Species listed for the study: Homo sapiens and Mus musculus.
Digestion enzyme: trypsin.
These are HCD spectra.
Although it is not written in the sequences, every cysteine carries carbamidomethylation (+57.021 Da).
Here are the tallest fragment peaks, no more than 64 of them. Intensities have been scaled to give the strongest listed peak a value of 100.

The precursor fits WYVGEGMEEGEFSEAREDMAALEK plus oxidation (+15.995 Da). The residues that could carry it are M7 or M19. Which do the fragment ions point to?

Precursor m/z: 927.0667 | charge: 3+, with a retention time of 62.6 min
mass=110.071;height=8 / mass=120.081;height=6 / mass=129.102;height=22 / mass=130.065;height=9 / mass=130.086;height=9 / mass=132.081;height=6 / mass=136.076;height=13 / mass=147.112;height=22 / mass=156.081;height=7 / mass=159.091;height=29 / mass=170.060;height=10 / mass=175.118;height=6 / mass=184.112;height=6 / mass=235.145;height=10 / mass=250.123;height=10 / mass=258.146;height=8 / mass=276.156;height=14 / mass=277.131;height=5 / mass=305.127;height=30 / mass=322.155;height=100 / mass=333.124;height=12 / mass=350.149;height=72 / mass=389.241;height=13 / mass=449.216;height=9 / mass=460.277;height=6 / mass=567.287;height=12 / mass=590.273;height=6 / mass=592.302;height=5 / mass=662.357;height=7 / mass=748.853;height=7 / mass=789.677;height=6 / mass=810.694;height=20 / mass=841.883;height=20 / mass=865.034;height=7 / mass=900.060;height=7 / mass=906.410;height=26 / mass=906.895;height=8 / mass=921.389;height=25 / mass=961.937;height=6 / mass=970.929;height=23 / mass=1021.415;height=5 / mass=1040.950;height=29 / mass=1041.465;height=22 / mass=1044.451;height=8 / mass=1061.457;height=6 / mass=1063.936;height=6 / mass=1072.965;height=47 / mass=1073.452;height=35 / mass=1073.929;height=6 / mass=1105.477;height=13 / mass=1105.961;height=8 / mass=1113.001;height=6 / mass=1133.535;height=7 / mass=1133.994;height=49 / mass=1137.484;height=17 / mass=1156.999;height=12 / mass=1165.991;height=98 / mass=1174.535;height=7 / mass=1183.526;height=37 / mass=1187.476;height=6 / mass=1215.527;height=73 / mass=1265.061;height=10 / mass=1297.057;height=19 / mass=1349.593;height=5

The modified site is M7, giving WYVGEGM[Oxidation]EEGEFSEAREDMAALEK. Checked against y15++ at 841.883, y8 at 906.410 and y17++ at 970.929: M7 fits, no fit for M19.

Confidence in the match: 0.99
Fragment assignments: y1 (147.11), y2 (276.16), y3 (389.24), y4 (460.28), y6 (662.36), y8 (906.41), y10++ (567.29), y13++ (748.85), y15++ (841.88), y17++ (970.93), y18++ (1044.45), y19++ (1072.97), y20++ (1137.48), y21++ (1165.99), y22++ (1215.53), y23++ (1297.06), b2 (350.15), b3 (449.22), y1-H2O (129.10), y1-NH3 (130.09), y2-H2O (258.15), y17-H2O++ (961.94), y19-H2O++ (1063.94), y20-CH4SO++ (1105.48), y21-CH4SO++ (1133.99), y21-H2O++ (1157.00), y22-CH4SO++ (1183.53), y23-CH4SO++ (1265.06), b21-NH3++ (1187.48), a2 (322.16), precursor-NH3+++ (921.39), Imm-F (120.08), Imm-Y (136.08), Imm-W (159.09)